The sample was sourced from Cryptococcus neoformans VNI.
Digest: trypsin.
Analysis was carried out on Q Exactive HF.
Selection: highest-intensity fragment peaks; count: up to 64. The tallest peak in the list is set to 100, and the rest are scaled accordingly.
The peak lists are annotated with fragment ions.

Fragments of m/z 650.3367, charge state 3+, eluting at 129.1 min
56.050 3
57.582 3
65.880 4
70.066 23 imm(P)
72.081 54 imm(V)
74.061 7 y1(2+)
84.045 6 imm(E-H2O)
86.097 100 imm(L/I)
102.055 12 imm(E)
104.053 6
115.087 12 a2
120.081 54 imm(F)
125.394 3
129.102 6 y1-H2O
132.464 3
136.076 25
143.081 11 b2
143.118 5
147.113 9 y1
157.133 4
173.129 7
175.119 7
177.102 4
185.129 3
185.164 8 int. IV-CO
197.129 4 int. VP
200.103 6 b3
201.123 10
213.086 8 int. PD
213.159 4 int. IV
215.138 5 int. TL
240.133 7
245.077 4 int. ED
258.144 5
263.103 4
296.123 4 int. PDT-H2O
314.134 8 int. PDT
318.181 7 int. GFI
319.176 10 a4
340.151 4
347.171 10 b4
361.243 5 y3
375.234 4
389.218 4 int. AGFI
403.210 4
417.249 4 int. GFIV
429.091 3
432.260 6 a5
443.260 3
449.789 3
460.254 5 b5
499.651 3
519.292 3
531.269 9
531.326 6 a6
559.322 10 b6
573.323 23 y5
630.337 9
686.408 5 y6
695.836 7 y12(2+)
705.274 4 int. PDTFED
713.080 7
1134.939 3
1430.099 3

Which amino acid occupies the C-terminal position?
That is lysine (K).

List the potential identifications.
AAGFIVPDTFEDLPDTLK
ID confidence: 99%